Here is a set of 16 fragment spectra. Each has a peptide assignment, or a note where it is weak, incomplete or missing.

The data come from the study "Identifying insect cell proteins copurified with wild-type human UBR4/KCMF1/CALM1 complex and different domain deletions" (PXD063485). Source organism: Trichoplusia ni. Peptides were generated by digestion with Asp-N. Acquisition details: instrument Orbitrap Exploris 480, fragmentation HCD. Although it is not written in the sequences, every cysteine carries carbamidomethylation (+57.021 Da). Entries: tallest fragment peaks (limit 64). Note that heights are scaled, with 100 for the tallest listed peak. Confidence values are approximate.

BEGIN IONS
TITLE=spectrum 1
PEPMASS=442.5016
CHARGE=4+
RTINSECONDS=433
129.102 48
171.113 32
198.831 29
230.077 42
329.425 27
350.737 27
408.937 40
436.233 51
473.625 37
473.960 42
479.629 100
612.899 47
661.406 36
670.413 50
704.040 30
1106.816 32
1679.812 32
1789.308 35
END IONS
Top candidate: DNTPDTAQKHKKKKK (prob. 0.90)
Annotated peaks: {"479.629": "y12+++", "670.413": "y11++", "129.102": "y1-H2O", "612.899": "y10++", "230.077": "b2", "408.937": "y10+++", "661.406": "y11-H2O++"}

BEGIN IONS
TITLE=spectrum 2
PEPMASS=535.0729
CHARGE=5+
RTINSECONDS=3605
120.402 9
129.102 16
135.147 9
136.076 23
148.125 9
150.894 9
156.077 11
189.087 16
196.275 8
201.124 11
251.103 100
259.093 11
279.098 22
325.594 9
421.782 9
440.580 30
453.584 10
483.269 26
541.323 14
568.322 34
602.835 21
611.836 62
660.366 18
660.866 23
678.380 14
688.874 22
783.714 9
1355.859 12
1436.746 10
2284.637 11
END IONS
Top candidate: DYISRTITSEEGPSGISLSHKRTH (prob. 0.90)
Annotated peaks: {"251.103": "a2", "611.836": "y11++", "568.322": "y10++", "440.580": "y12+++", "483.269": "y8++", "660.866": "y12++ 13C", "136.076": "immonium Y", "688.874": "y13++", "279.098": "b2", "602.835": "y11-H2O++", "660.366": "y12++", "189.087": "internal TS", "541.323": "y4", "678.380": "y5", "201.124": "internal IS", "259.093": "internal EE", "156.077": "y1"}

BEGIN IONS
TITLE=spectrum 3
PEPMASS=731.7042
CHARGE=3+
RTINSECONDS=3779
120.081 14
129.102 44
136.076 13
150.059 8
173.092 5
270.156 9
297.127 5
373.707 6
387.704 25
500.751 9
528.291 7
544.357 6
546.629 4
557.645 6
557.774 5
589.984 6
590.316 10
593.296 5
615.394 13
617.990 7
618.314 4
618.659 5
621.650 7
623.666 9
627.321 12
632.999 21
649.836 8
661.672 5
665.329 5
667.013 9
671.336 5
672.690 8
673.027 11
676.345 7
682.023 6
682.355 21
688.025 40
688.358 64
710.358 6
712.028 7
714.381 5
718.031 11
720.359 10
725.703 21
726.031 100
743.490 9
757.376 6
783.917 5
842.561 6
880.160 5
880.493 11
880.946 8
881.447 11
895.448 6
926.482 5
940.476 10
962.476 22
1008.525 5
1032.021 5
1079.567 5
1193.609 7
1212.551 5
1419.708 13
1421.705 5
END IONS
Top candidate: (+42.01)-ARYGQRPENALKRANEFM (prob. 0.99)
Annotated peaks: {"726.031": "precursor-NH3+++", "387.704": "b6++", "962.476": "y16++", "725.703": "precursor-H2O+++", "120.081": "immonium F", "1419.708": "y12", "136.076": "immonium Y", "881.447": "y15++ 13C", "940.476": "b16-NH3++", "270.156": "b2", "500.751": "b8++", "880.946": "y15++", "649.836": "b11++", "150.059": "y1", "1193.609": "y10", "710.358": "y12++", "757.376": "b6-NH3", "895.448": "y7", "1079.567": "y9", "557.774": "b9++", "593.296": "b10++", "297.127": "y2", "1032.021": "y17-NH3++", "1008.525": "y8"}

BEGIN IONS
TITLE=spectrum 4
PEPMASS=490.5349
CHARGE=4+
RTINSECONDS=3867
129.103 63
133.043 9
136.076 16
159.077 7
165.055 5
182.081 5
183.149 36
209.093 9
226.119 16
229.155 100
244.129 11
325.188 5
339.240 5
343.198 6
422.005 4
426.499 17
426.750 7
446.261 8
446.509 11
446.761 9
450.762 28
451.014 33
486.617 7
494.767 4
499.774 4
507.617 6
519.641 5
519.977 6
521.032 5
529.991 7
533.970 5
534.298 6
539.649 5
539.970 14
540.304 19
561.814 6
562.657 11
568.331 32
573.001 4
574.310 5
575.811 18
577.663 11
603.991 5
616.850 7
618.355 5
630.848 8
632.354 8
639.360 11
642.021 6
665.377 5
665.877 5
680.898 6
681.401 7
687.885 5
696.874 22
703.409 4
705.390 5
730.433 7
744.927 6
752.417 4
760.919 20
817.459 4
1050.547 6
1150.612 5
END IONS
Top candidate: DKVKWAREHLEKPIPI (prob. 0.98)
Annotated peaks: {"229.155": "y2", "696.874": "b11++", "760.919": "b12++", "540.304": "b13+++ 13C", "575.811": "b9++", "226.119": "b2-H2O", "539.970": "b13+++", "577.663": "b14+++", "639.360": "b5-H2O", "244.129": "b2", "632.354": "b10++", "343.198": "b3", "507.617": "b12+++", "744.927": "y12++", "1150.612": "b9", "325.188": "b3-H2O", "339.240": "internal KPI", "539.649": "y13+++", "752.417": "b12-NH3++"}

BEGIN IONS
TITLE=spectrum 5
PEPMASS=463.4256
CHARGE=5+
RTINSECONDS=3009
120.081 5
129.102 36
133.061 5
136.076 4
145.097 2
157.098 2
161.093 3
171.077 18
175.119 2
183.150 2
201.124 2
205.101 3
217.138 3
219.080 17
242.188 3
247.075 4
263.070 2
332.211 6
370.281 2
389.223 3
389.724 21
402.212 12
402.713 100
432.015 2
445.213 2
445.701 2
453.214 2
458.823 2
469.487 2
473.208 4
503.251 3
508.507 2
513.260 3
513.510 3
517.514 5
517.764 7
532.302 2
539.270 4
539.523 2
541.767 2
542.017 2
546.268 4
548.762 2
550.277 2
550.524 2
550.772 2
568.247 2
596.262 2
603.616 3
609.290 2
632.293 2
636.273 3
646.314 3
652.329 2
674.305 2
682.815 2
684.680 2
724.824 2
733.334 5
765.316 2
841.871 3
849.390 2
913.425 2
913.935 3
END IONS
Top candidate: DMLKKTMTTKECLHRFCN (prob. 0.90)
Annotated peaks: {"219.080": "a2", "120.081": "immonium F", "133.061": "y1", "247.075": "b2", "682.815": "y10++", "849.390": "y13++", "674.305": "y10-NH3++", "609.290": "y14+++", "596.262": "y4", "724.824": "y11-NH3++", "913.425": "y14++", "632.293": "y9++", "568.247": "y8++"}

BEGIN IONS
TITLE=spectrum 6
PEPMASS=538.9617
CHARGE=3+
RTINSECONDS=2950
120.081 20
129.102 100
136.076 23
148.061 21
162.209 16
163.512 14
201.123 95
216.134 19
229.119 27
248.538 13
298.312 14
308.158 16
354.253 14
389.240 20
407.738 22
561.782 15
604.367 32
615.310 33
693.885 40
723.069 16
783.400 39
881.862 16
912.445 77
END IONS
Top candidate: DLERTPAEVSKKLE (prob. 0.99)
Annotated peaks: {"201.123": "a2", "912.445": "b8", "693.885": "y12++", "783.400": "b7", "615.310": "b5", "604.367": "y5", "229.119": "b2", "407.738": "y7-H2O++", "148.061": "y1", "389.240": "y3", "216.134": "internal SK", "308.158": "b5++"}

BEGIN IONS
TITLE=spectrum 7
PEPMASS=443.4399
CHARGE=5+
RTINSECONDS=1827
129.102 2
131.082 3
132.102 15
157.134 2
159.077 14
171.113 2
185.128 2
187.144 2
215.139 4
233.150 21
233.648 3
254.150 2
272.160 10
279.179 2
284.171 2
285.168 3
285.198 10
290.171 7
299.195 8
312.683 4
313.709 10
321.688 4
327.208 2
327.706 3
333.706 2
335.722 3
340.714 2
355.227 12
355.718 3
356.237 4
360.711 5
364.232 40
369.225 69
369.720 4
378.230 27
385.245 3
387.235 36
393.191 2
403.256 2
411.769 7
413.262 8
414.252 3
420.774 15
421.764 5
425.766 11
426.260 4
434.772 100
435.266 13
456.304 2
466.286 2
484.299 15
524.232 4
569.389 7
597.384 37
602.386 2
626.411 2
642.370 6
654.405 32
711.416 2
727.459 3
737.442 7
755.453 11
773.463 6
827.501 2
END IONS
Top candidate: DNNRKKVTAVHKANIMRMS (prob. 0.60); or other (prob. 0.40)
Annotated peaks: {"524.232": "y4", "393.191": "y3"}

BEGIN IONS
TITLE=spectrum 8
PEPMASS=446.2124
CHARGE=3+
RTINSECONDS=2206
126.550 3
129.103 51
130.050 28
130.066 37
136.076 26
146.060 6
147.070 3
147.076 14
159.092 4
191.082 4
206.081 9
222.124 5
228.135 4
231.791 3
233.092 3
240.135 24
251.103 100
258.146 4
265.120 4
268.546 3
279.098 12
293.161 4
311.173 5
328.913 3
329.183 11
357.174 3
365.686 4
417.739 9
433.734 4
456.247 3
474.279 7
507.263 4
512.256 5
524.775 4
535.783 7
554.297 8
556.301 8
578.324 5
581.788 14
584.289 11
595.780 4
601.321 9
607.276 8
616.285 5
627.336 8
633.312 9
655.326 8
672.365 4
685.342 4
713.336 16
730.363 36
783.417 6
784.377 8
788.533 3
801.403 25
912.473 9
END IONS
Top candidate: DYEKAPSRGWQ (prob. 0.99)
Annotated peaks: {"251.103": "a2", "730.363": "y6", "130.050": "y1-NH3", "136.076": "immonium Y", "801.403": "y7", "240.135": "internal EK-H2O", "713.336": "y6-NH3", "147.076": "y1", "279.098": "b2", "329.183": "internal EKA", "633.312": "y5", "912.473": "y8-NH3", "607.276": "b5", "784.377": "y7-NH3", "616.285": "y5-NH3", "311.173": "internal EKA-H2O", "159.092": "immonium W", "258.146": "internal EK", "595.780": "b10++", "365.686": "y6++", "357.174": "y6-NH3++", "456.247": "y8-H2O++"}

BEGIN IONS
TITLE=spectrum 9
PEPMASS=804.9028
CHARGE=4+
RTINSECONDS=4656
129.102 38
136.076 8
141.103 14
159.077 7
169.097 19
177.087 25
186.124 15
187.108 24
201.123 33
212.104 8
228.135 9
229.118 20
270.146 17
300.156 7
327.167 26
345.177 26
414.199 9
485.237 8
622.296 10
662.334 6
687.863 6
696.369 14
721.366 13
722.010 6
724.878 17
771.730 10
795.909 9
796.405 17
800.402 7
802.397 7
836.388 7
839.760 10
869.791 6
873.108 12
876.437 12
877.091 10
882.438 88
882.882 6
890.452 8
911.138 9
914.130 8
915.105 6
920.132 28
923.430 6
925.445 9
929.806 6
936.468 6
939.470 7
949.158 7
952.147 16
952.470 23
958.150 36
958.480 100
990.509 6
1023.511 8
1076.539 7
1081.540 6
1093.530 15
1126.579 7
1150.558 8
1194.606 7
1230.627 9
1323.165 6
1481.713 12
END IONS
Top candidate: DLANAHVDSVAGKLGPDGKVHTEFGEINPATG (prob. 0.99)
Annotated peaks: {"958.480": "b28+++ 13C", "882.438": "b26+++", "958.150": "b28+++", "201.123": "a2", "920.132": "b27+++", "345.177": "y4", "327.167": "y4-H2O", "177.087": "y2", "187.108": "internal SV", "229.118": "b2", "169.097": "internal PA", "724.878": "b15++", "270.146": "internal PAT", "186.124": "internal GK", "1093.530": "b11", "696.369": "b14++", "141.103": "internal PA-CO", "721.366": "b7", "622.296": "b6", "414.199": "b4", "228.135": "internal IN", "1150.558": "b12", "485.237": "b5", "212.104": "internal NP", "159.077": "y2-H2O", "836.388": "b8", "300.156": "b3", "800.402": "precursor-H2O++++", "1323.165": "b26++", "923.430": "b9"}

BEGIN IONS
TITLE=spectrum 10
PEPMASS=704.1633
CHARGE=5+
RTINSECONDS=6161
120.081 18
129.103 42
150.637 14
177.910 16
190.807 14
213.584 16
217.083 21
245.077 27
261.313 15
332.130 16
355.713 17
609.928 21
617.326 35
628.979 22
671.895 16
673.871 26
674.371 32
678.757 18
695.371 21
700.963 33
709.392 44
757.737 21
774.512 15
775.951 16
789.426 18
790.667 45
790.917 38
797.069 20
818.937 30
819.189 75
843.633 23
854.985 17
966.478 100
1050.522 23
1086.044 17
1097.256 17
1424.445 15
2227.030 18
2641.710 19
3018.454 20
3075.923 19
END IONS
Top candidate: DELDALRVSLFSGRAADDPAALAAFERARREQ (prob. 0.60); or other (prob. 0.40)
Annotated peaks: {"966.478": "b18++", "709.392": "y12++", "617.326": "y10++", "674.371": "y11++ 13C", "245.077": "b2", "673.871": "y11++", "1050.522": "b20++", "217.083": "a2", "120.081": "immonium F", "1086.044": "b21++"}

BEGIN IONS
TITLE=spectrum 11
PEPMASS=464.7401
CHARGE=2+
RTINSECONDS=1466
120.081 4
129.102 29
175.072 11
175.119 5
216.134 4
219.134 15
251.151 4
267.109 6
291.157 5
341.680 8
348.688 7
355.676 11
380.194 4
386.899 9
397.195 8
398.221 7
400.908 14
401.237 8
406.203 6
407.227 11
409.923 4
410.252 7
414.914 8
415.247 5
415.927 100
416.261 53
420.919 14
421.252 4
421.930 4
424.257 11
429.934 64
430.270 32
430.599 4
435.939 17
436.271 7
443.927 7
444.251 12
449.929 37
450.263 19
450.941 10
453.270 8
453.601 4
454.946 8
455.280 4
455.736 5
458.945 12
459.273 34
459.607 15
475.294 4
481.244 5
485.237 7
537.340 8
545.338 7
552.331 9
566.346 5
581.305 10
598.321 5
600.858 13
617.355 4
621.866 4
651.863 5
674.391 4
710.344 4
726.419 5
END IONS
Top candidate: DSKIHETV (prob. 0.99)
Annotated peaks: {"219.134": "y2", "444.251": "b4", "175.072": "a2", "407.227": "y7++", "355.676": "b6++", "581.305": "b5", "397.195": "b7-H2O++", "485.237": "y4", "398.221": "y7-H2O++", "406.203": "b7++", "291.157": "b5++", "598.321": "y5", "455.736": "precursor-H2O++", "726.419": "y6", "710.344": "b6"}

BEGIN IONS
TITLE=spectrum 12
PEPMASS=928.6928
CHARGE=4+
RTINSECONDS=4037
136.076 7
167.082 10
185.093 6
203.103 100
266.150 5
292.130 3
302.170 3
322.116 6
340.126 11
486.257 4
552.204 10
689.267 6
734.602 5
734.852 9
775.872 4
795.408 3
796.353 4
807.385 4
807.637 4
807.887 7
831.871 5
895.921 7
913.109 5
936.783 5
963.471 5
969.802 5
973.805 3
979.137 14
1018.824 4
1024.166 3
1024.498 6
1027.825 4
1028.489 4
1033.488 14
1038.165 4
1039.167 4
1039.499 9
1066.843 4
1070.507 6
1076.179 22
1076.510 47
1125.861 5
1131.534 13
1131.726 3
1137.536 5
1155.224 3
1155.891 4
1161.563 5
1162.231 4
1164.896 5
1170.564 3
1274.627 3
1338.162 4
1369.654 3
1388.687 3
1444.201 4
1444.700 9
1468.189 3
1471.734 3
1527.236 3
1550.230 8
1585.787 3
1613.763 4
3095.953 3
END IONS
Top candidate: DSHPDHPFTKEYHAKTNEFNRLAAQYQPSVPS (prob. 0.90)
Annotated peaks: {"203.103": "y2", "1076.510": "b27+++ 13C", "1076.179": "b27+++", "1033.488": "b26+++", "979.137": "b25+++", "340.126": "b3", "552.204": "b5", "136.076": "immonium Y", "895.921": "b15++", "689.267": "b6", "322.116": "b3-H2O", "185.093": "y2-H2O", "831.871": "b14++", "1137.536": "b29+++", "796.353": "b13++", "1613.763": "b27++", "486.257": "y5", "1170.564": "b30+++", "1468.189": "b25++", "302.170": "y3", "292.130": "internal QY"}

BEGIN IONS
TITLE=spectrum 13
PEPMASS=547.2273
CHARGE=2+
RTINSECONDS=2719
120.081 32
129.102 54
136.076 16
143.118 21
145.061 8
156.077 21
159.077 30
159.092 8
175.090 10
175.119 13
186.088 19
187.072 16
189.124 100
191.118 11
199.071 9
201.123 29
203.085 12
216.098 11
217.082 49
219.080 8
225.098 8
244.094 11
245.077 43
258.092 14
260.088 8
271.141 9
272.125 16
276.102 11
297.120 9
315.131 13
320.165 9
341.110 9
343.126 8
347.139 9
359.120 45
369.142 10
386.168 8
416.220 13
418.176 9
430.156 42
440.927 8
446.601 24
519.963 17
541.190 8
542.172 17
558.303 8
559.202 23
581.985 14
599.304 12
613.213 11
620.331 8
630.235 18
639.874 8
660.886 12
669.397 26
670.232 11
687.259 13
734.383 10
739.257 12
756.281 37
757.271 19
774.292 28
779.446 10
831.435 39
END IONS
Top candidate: DENAEAGSMAV (prob. 0.99)
Annotated peaks: {"189.124": "y2", "217.082": "a2", "359.120": "b3", "245.077": "b2", "430.156": "b4", "756.281": "b8-H2O", "774.292": "b8", "559.202": "b5", "757.271": "b8-NH3", "186.088": "internal NA", "630.235": "b6", "542.172": "b5-NH3", "272.125": "internal AEA", "258.092": "internal GSM-H2O", "315.131": "internal ENA", "687.259": "b7", "203.085": "internal MA", "613.213": "b6-NH3", "244.094": "internal EN", "216.098": "internal AGS", "670.232": "b7-NH3", "276.102": "internal GSM", "175.090": "internal MA-CO", "341.110": "b3-H2O", "347.139": "internal AGSM", "297.120": "internal ENA-H2O", "320.165": "y3", "219.080": "internal SM", "541.190": "b5-H2O", "386.168": "internal NAEA", "145.061": "internal GS"}

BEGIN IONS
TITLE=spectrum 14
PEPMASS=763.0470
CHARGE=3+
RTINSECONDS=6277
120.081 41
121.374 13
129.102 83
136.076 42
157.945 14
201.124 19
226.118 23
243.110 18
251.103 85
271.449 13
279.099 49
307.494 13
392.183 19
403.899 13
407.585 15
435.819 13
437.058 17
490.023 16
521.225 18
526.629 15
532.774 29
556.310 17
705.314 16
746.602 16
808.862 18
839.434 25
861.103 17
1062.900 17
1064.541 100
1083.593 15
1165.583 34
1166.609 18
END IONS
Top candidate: DYIEFLQNVTPQNIQSYSK (prob. 0.90)
Annotated peaks: {"1064.541": "y9", "251.103": "a2", "129.102": "y1-H2O", "279.099": "b2", "136.076": "immonium Y", "120.081": "immonium F", "1165.583": "y10", "532.774": "y9++", "839.434": "y7", "226.118": "internal PQ", "201.124": "internal VT", "392.183": "b3", "521.225": "b4", "243.110": "internal QN"}

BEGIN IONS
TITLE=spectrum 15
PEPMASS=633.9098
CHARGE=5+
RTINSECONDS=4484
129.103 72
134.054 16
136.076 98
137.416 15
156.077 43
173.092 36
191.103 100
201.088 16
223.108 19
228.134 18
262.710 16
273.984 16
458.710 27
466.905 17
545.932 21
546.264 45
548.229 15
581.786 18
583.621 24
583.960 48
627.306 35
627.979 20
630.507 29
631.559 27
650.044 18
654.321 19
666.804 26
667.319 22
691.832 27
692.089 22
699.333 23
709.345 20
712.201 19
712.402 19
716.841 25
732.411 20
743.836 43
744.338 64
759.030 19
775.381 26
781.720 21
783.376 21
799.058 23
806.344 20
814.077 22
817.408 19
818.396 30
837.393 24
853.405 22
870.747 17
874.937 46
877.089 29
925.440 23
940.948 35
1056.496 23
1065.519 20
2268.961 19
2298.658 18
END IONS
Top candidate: DGRSFENHLSGRAHAIMMTKTAESYALTA (prob. 0.60); or other (prob. 0.40)
Annotated peaks: {"191.103": "y2", "136.076": "immonium Y", "583.960": "b16+++ 13C", "874.937": "b16++", "156.077": "b3-H2O++", "173.092": "y2-H2O", "627.306": "b17+++", "818.396": "b15++", "630.507": "precursor-NH3^5", "583.621": "b16+++", "1056.496": "b9", "545.932": "b15+++", "709.345": "y13++", "806.344": "b7"}

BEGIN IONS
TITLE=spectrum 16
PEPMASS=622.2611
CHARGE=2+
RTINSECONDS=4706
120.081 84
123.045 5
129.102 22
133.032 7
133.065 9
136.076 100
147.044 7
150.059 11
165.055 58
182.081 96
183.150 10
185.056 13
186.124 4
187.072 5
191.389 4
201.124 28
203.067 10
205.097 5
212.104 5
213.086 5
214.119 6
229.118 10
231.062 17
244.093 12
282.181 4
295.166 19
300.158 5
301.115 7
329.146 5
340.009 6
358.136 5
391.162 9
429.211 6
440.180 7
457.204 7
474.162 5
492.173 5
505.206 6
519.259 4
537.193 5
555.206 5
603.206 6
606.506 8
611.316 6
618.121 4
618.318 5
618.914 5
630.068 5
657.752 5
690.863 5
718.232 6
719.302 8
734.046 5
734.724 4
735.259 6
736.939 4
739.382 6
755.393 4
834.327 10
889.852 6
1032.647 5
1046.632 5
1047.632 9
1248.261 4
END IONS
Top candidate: DDFGGENVDLY (prob. 0.99)
Annotated peaks: {"136.076": "immonium Y", "182.081": "y1", "120.081": "immonium F", "201.124": "internal DL-CO", "295.166": "y2", "231.062": "b2", "244.093": "internal EN", "203.067": "a2", "229.118": "internal DL", "834.327": "b8", "391.162": "internal FGGE", "301.115": "internal GEN", "735.259": "b7", "718.232": "b7-NH3", "603.206": "b6-H2O", "214.119": "internal NV", "187.072": "internal GE", "492.173": "b5", "329.146": "internal NVD", "358.136": "internal GGEN", "205.097": "internal FG", "474.162": "b5-H2O", "186.124": "internal NV-CO"}